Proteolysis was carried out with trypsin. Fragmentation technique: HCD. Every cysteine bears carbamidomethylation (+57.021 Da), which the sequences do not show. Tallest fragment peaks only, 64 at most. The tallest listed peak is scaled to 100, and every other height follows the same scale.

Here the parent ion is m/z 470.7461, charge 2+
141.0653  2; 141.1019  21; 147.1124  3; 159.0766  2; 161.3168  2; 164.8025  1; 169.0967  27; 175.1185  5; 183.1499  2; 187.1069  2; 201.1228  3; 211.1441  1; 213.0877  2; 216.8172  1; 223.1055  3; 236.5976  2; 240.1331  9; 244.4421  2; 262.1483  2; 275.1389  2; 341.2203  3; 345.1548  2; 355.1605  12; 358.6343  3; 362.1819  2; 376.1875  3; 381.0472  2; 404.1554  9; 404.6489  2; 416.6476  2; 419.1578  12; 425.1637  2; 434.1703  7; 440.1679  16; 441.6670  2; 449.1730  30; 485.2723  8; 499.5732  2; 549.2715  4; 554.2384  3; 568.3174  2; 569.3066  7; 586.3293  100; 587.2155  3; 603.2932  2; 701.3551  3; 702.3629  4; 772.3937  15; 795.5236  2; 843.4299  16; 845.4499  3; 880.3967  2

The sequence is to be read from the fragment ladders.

For the precursor at m/z 470.7461 in charge state 2+, the neutral mass is 939.478 Da.

y series, read from the C-terminus, starting from water plus a proton (19.018):
y1 175.1185: +156.1007 = R
y2 262.1483: +87.0298 = S
y 586.3293: +324.1810 = an unread stretch
y 701.3551: +115.0258 = D
y 772.3937: +71.0386 = A
y 843.4299: +71.0362 = A
Beyond the last y ion, up to the whole peptide (MH+): 97.06 = P

Beginning at a proton (1.007), read the b ions from the N-terminus:
b2 169.0967: +168.0894 = possibly A + P
b3 240.1331: +71.0364 = A
b4 355.1605: +115.0274 = D

Sequence with mass gaps: PAAD[gap 324.1810]SR.

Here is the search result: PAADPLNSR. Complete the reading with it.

324.1810 = PLN (calculated 324.180)
Peptide mass: 939.477 Da (calculated).

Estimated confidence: confident, 99%
Assignments: y_1 = 175.12, y_2 = 262.15, y_5 = 586.33, y_6 = 701.36, y_7 = 772.39, y_8 = 843.43, b_2 = 169.10, b_3 = 240.13, b_4 = 355.16, y_5-H2O = 568.32, y_5-NH3 = 569.31, a_2 = 141.10, int. PL-CO = 183.15, int. PL = 211.14, int. DP = 213.09